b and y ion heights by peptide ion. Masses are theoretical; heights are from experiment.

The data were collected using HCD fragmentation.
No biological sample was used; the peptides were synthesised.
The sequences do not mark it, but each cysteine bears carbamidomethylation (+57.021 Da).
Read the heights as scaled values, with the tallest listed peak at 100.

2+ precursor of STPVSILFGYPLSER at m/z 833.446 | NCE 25
BEGIN PEAKS
ion 175.119: 3 [y1]
ion 189.087: 3 [b2]
ion 286.140: 3 [b3]
ion 304.162: 2 [y2]
ion 385.208: 11 [b4]
ion 391.194: 5 [y3]
ion 472.240: 6 [b5]
ion 504.278: 2 [y4]
ion 585.324: 7 [b6]
ion 601.330: 44 [y5]
ion 698.408: 7 [b7]
ion 739.406: 100 [y13^2]
ion 764.394: 26 [y6]
ion 789.930: 1 [y14^2]
ion 821.415: 91 [y7]
ion 845.477: 4 [b8]
ion 902.498: 3 [b9]
ion 968.484: 96 [y8]
ion 1065.562: 3 [b10]
ion 1081.568: 78 [y9]
ion 1194.652: 20 [y10]
ion 1281.684: 41 [y11]
ion 1380.752: 4 [y12]
ion 1477.805: 7 [y13]
END PEAKS

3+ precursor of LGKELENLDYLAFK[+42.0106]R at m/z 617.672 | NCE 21
BEGIN PEAKS
ion 171.113: 4 [b2]
ion 175.119: 3 [y1]
ion 246.650: 3 [y3^2]
ion 282.169: 3 [y4^2]
ion 338.711: 11 [y5^2]
ion 345.224: 5 [y2]
ion 420.242: 11 [y6^2]
ion 449.256: 3 [b8^2]
ion 492.293: 49 [y3]
ion 506.769: 46 [b9^2]
ion 563.330: 100 [y4]
ion 588.301: 24 [b10^2]
ion 644.843: 23 [b11^2]
ion 670.377: 3 [b6]
ion 676.414: 44 [y5]
ion 680.361: 11 [b12^2]
ion 784.420: 6 [b7]
ion 839.477: 26 [y6]
ion 869.462: 3 [y14^2]
ion 897.504: 8 [b8]
ion 954.504: 18 [y7]
ion 1012.531: 22 [b9]
ion 1175.594: 23 [b10]
END PEAKS

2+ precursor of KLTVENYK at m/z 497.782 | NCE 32
BEGIN PEAKS
ion 147.113: 12 [y1]
ion 242.186: 11 [b2]
ion 310.176: 11 [y2]
ion 343.234: 2 [b3]
ion 424.219: 16 [y3]
ion 442.302: 2 [b4]
ion 553.262: 17 [y4]
ion 571.345: 2 [b5]
ion 652.330: 17 [y5]
ion 685.388: 4 [b6]
ion 753.378: 100 [y6]
ion 848.451: 8 [b7]
ion 866.462: 57 [y7]
END PEAKS

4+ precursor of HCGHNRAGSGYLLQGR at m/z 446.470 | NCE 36
BEGIN PEAKS
ion 175.119: 30 [y1]
ion 232.140: 29 [y2]
ion 237.145: 2 [y4^2]
ion 298.097: 29 [b2]
ion 345.483: 1 [b10^3]
ion 355.118: 4 [b3]
ion 360.199: 99 [y3]
ion 381.664: 3 [b6^2]
ion 445.694: 6 [b8^2]
ion 473.283: 100 [y4]
ion 489.210: 10 [b9^2]
ion 492.177: 2 [b4]
ion 517.720: 66 [b10^2]
ion 586.367: 20 [y5]
ion 599.252: 43 [b11^2]
ion 655.794: 7 [b12^2]
ion 1034.433: 15 [b10]
ion 1197.497: 5 [b11]
END PEAKS

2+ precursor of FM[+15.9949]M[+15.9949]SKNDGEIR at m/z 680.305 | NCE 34
BEGIN PEAKS
ion 175.119: 37 [y1]
ion 288.203: 100 [y2]
ion 295.111: 43 [b2]
ion 416.220: 9 [y7^2]
ion 417.246: 4 [y3]
ion 442.146: 7 [b3]
ion 459.736: 12 [y8^2]
ion 474.267: 83 [y4]
ion 529.179: 1 [b4]
ion 533.253: 44 [y9^2]
ion 589.294: 28 [y5]
ion 606.771: 23 [y10^2]
ion 703.337: 88 [y6]
ion 831.432: 42 [y7]
ion 886.343: 3 [b7]
ion 918.464: 78 [y8]
ion 1065.499: 26 [y9]
ion 1072.407: 1 [b9]
END PEAKS

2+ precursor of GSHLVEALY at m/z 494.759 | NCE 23
BEGIN PEAKS
ion 182.081: 100 [y1]
ion 282.120: 2 [b3]
ion 295.165: 12 [y2]
ion 347.680: 10 [b7^2]
ion 366.202: 1 [y3]
ion 395.204: 5 [b4]
ion 404.222: 12 [b8^2]
ion 494.272: 15 [b5]
ion 623.315: 8 [b6]
ion 694.352: 74 [b7]
ion 807.436: 100 [b8]
END PEAKS

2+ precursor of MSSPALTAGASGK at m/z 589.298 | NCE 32
BEGIN PEAKS
ion 147.113: 12 [y1]
ion 204.134: 8 [y2]
ion 219.080: 20 [b2]
ion 291.166: 16 [y3]
ion 306.112: 8 [b3]
ion 362.203: 6 [y4]
ion 419.225: 26 [y5]
ion 436.745: 100 [y10^2]
ion 474.202: 2 [b5]
ion 480.261: 24 [y11^2]
ion 490.262: 32 [y6]
ion 591.310: 72 [y7]
ion 704.394: 67 [y8]
ion 775.431: 42 [y9]
ion 872.484: 75 [y10]
ion 959.516: 28 [y11]
ion 1046.548: 23 [y12]
END PEAKS

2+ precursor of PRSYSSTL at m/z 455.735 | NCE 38
BEGIN PEAKS
ion 132.102: 100 [y1]
ion 233.150: 30 [y2]
ion 252.632: 4 [b4^2]
ion 254.161: 8 [b2]
ion 296.148: 3 [b5^2]
ion 341.193: 37 [b3]
ion 407.209: 3 [y7^2]
ion 504.257: 22 [b4]
ion 591.289: 51 [b5]
ion 678.321: 49 [b6]
ion 779.368: 22 [b7]
END PEAKS

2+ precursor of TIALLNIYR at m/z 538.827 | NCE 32
BEGIN PEAKS
ion 175.119: 4 [y1]
ion 215.139: 22 [b2]
ion 286.176: 14 [b3]
ion 338.182: 3 [y2]
ion 399.260: 2 [b4]
ion 451.266: 2 [y3]
ion 565.309: 15 [y4]
ion 678.393: 26 [y5]
ion 791.477: 21 [y6]
ion 862.515: 100 [y7]
ion 975.599: 1 [y8]
END PEAKS

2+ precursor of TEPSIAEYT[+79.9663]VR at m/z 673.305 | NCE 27
BEGIN PEAKS
ion 175.119: 7 [y1]
ion 231.098: 15 [b2]
ion 274.187: 7 [y2]
ion 455.201: 2 [y3]
ion 528.266: 2 [b5]
ion 558.260: 100 [y9^2]
ion 618.265: 6 [y4]
ion 747.307: 7 [y5]
ion 818.344: 26 [y6]
ion 931.428: 10 [y7]
ion 1018.461: 9 [y8]
ion 1115.513: 27 [y9]
END PEAKS

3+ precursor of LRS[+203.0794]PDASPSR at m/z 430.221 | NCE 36
BEGIN PEAKS
ion 175.119: 52 [y1]
ion 270.192: 26 [b2]
ion 359.204: 45 [y3]
ion 365.180: 11 [y7^2]
ion 446.236: 23 [y4]
ion 517.273: 100 [y5]
ion 632.300: 14 [y6]
ion 729.353: 37 [y7]
ion 930.453: 3 [b7]
END PEAKS

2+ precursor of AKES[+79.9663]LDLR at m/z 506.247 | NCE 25
BEGIN PEAKS
ion 175.119: 9 [y1]
ion 200.139: 24 [b2]
ion 288.203: 100 [y2]
ion 329.182: 7 [b3]
ion 403.230: 6 [y3]
ion 470.729: 15 [y7^2]
ion 496.180: 2 [b4]
ion 516.314: 9 [y4]
ion 683.312: 10 [y5]
ion 724.291: 48 [b6]
ion 812.355: 18 [y6]
ion 837.375: 2 [b7]
END PEAKS

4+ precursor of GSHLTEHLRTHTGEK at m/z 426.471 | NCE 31
BEGIN PEAKS
ion 145.061: 21 [b2]
ion 147.113: 71 [y1]
ion 167.092: 5 [y3^2]
ion 217.616: 13 [y4^2]
ion 276.155: 8 [y2]
ion 282.120: 61 [b3]
ion 286.145: 3 [y5^2]
ion 333.177: 48 [y3]
ion 336.669: 3 [y6^2]
ion 360.197: 55 [y9^3]
ion 378.200: 5 [b10^3]
ion 395.204: 27 [b4]
ion 403.211: 27 [y10^3]
ion 414.720: 26 [y7^2]
ion 423.886: 16 [b11^3]
ion 434.225: 60 [y4]
ion 436.893: 37 [y11^3]
ion 438.222: 10 [b8^2]
ion 457.569: 10 [b12^3]
ion 471.262: 100 [y8^2]
ion 474.588: 45 [y12^3]
ion 476.576: 15 [b13^3]
ion 496.251: 18 [b5]
ion 516.273: 6 [b9^2]
ion 519.590: 35 [b14^3]
ion 520.274: 81 [y13^3]
ion 539.791: 66 [y9^2]
ion 566.797: 8 [b10^2]
ion 571.283: 6 [y5]
ion 604.313: 35 [y10^2]
ion 625.294: 13 [b6]
ion 635.326: 15 [b11^2]
ion 654.836: 65 [y11^2]
ion 672.331: 8 [y6]
ion 685.850: 3 [b12^2]
ion 711.378: 19 [y12^2]
ion 714.361: 3 [b13^2]
ion 762.353: 3 [b7]
ion 828.432: 3 [y7]
ion 875.437: 6 [b8]
ion 941.516: 5 [y8]
END PEAKS